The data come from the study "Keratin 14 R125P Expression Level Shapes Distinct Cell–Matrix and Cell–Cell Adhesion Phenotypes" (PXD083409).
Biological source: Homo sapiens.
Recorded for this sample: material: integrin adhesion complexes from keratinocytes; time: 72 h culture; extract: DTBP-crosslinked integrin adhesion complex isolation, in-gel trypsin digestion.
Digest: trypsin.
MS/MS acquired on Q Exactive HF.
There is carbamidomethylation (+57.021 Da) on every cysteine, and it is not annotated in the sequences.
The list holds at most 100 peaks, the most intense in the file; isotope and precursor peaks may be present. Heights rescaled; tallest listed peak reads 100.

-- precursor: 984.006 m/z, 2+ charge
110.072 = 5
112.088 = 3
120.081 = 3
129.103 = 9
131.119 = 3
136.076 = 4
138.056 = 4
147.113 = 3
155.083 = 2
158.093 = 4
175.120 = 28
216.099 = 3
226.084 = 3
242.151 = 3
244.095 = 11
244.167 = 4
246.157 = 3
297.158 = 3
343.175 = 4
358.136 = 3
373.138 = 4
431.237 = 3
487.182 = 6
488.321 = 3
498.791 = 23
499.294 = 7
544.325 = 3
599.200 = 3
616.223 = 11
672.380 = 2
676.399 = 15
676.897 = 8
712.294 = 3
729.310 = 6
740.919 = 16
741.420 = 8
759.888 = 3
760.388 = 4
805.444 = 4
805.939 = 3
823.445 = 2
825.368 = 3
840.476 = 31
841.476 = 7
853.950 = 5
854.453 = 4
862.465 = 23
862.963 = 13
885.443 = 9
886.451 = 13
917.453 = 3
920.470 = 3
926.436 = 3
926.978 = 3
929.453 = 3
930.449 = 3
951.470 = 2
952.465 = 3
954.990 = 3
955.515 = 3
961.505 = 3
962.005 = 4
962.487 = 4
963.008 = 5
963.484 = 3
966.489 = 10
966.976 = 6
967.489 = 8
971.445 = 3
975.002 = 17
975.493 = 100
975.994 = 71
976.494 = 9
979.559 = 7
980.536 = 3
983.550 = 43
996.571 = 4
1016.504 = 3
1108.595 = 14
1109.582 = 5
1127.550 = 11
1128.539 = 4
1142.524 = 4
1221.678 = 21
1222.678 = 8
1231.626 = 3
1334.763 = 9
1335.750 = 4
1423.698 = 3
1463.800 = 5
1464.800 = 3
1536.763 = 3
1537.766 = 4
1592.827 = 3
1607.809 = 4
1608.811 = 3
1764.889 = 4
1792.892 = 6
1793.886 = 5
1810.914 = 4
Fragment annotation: 175.120: y1+ | 246.157: y2+ | 431.237: y4+ | 544.325: y5+ | 672.380: y6+ | 840.476: y8+ | 996.571: y9+ | 498.791: y9++ | 676.399: y12++ | 740.919: y13++ | 805.444: y14++ | 862.465: y15++ | 926.978: y16++ | 244.095: b2+ | 358.136: b3+ | 487.182: b4+ | 616.223: b5+ | 729.310: b6+ | 971.445: b8+ | 1127.550: b9+ | 1423.698: b12+ | 1536.763: b13+ | 1607.809: b14+ | 1792.892: b16+ | 158.093: y1-NH3+ | 343.175: y3-NH3+ | 823.445: y8-NH3+ | 979.559: y9-NH3+ | 1108.595: y10-NH3+ | 1221.678: y11-NH3+ | 1334.763: y12-NH3+ | 1463.800: y13-NH3+ | 1592.827: y14-NH3+ | 853.950: y15-NH3++ | 226.084: b2-H2O+ | 599.200: b5-NH3+ | 712.294: b6-NH3+ | 825.368: b7-NH3+ | 759.888: b13-H2O++ | 760.388: b13-NH3++ | 216.099: a2+ | 1764.889: a16+ | 975.002: precursor-H2O++ | 975.493: precursor-NH3++ | 242.151: int(QL) | 297.158: int(PAQ) | 373.138: int(ENE) | 112.088: immonium R-NH3 | 499.294: y9++ M+1 | 676.897: y12++ M+1 | 741.420: y13++ M+1 | 805.939: y14++ M+1 | 841.476: y8+ M+1 | 854.453: y15-NH3++ M+1 | 862.963: y15++ M+1 | 975.994: precursor-NH3++ M+1 | 976.494: precursor-NH3++ M+2 | 1222.678: y11-NH3+ M+1 | 1464.800: y13-NH3+ M+1 | 1537.766: b13+ M+1 | 1608.811: b14+ M+1 | 1793.886: b16+ M+1
Ranking:
- NENEEILERPAQLANAR - 99%
Backbone bonds with an ion: 14 of 16
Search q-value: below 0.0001
Source protein: LIM domain and actin-binding protein 1 (LIMA1, Q9UHB6)